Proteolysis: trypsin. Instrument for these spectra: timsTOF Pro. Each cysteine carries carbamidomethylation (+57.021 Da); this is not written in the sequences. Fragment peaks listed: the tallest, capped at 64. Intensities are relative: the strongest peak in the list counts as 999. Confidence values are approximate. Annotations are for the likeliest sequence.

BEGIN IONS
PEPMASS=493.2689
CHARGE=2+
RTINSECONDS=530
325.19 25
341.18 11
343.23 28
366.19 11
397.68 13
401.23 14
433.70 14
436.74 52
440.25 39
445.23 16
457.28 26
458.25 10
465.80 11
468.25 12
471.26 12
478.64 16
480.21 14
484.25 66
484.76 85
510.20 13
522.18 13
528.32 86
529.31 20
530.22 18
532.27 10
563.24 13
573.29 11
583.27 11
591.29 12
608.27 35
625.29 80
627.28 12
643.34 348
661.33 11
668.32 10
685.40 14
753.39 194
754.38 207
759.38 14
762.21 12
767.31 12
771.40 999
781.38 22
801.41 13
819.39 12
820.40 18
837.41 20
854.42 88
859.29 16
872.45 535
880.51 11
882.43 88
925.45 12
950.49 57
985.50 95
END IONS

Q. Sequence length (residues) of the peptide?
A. Number of residues: 9.

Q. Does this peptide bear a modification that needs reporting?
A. None to report.

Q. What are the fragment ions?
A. 771.40 (y7+), 872.45 (y8+), 643.34 (y6+), 754.38 (y7-NH3+), 753.39 (y7-H2O+), 528.32 (y5+), 625.29 (b6-H2O+), 440.25 (y4-NH3+), 343.23 (y3+), 457.28 (y4+), 325.19 (b3-H2O+)

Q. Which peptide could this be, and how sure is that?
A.
* LTQDANPVK | 99%

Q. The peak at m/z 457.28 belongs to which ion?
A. At m/z 457.28: y4+, corresponding to the last 4 residues (NPVK), charge 1+.

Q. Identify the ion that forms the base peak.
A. The peak at m/z 771.40 is y7+: the last 7 residues (QDANPVK), charge 1+.

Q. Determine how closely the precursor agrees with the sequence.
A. -0.8 ppm, based on a calculated m/z of 493.2693.